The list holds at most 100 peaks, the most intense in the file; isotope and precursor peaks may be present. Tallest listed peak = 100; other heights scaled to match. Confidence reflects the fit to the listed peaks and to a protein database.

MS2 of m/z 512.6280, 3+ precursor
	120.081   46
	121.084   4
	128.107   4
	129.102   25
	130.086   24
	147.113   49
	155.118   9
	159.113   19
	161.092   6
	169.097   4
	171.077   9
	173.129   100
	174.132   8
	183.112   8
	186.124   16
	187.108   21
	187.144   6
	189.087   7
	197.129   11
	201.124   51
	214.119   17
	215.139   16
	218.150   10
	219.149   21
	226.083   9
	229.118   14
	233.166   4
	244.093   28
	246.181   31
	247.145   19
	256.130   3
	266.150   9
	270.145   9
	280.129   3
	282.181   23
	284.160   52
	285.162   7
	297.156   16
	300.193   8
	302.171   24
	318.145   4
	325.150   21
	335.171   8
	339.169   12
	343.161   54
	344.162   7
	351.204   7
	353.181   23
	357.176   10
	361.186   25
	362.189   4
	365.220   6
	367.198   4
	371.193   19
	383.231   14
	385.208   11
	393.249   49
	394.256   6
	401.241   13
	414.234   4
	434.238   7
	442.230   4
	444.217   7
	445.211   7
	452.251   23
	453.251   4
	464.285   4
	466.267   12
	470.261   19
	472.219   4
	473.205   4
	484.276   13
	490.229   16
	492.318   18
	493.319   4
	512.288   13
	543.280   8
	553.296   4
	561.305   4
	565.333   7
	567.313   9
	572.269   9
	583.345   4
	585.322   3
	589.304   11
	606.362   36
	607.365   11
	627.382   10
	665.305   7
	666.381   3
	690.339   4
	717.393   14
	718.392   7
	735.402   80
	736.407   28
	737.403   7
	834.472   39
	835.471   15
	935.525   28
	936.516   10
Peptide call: VSITSITVENVFVK
Confidence: firm
Alternative assignments: nothing close
Mods: none; Calculated monoisotopic mass: 1534.8607 Da; Precursor mass error: +1.0 ppm; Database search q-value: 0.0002; Species: Homo sapiens
Ions assigned: 120.081 F immonium, 121.084 F immonium iso1, 129.102 y1-H2O+, 130.086 y1-NH3+, 147.113 y1+, 159.113 a2+, 169.097 b2-H2O+, 187.108 b2+, 197.129 y3++, 246.181 y2+, 282.181 b3-H2O+, 284.160 internal SIT-H2O, 285.162 internal SIT-H2O iso1, 300.193 b3+, 302.171 internal SIT, 325.150 internal VEN-H2O, 343.161 internal VEN, 344.162 internal VEN iso1, 361.186 internal NVF, 362.189 internal NVF iso1, 383.231 b4-H2O+, 393.249 y3+, 394.256 y3+ iso1, 401.241 b4+, 442.230 internal VENV, 470.261 b5-H2O+, 490.229 internal ENVF, 492.318 y4+, 493.319 y4+ iso1, 583.345 b6-H2O+, 606.362 y5+, 607.365 y5+ iso1, 666.381 y12-H2O++, 717.393 y6-H2O+, 718.392 y6-H2O+ iso1, 735.402 y6+, 736.407 y6+ iso1, 834.472 y7+, 835.471 y7+ iso1, 935.525 y8+

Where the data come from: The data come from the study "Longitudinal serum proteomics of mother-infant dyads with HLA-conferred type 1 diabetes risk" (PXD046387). Species sampled: Homo sapiens. Sample details: material: serum; clinical group: HLA-conferred type 1 diabetes risk. Digest: trypsin. Spectra were acquired by HCD fragmentation; the instrument was Q Exactive HF.